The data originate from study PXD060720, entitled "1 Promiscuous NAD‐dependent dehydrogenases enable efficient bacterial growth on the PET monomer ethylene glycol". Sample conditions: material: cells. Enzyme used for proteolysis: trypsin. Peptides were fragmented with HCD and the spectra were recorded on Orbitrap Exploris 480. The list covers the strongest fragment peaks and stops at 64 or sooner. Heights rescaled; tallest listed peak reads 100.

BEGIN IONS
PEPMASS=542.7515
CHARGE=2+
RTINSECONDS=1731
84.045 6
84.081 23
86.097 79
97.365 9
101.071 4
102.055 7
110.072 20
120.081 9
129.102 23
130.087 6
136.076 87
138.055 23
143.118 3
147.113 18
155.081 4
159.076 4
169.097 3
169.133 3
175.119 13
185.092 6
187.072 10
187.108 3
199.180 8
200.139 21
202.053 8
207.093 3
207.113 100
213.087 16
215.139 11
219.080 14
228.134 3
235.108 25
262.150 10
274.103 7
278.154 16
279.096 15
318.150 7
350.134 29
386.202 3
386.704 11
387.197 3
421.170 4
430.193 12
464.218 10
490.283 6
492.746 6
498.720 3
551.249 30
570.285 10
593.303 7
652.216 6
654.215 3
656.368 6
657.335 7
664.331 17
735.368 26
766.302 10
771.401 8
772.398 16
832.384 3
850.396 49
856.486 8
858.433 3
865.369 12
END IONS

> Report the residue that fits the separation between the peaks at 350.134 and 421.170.
With a residue mass of 71.037, alanine (A) matches the gap of 71.036.

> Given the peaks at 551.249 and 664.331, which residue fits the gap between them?
Observed 113.082, residue mass 113.084, matched to leucine or isoleucine (L/I).

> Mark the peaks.
147.113: y1 +K; 278.154: y2 +M; 464.218: y4 +GE; 551.249: y5 +S; 664.331: y6 +I; 735.368: y7 +A; 850.396: y8 +D; 235.108: b2 +AY; 350.134: b3 +D; 421.170: b4 +A; 129.102: y1-H2O; 130.087: y1-NH3; 832.384: y8-H2O; 498.720: y9-NH3++; 207.113: a2; 159.076: int. DA-CO; 187.072: int. DA; 274.103: int. SGE; 279.096: int. YD; 84.045: Imm-E-H2O; 84.081: Imm-K-NH3; 86.097: Imm-L/I; 102.055: Imm-E; 136.076: Imm-Y

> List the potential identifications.
AYDAISGEMK
How sure: almost certain, 99%

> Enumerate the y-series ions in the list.
y1, y2, y4, y5, y6, y7 and y8.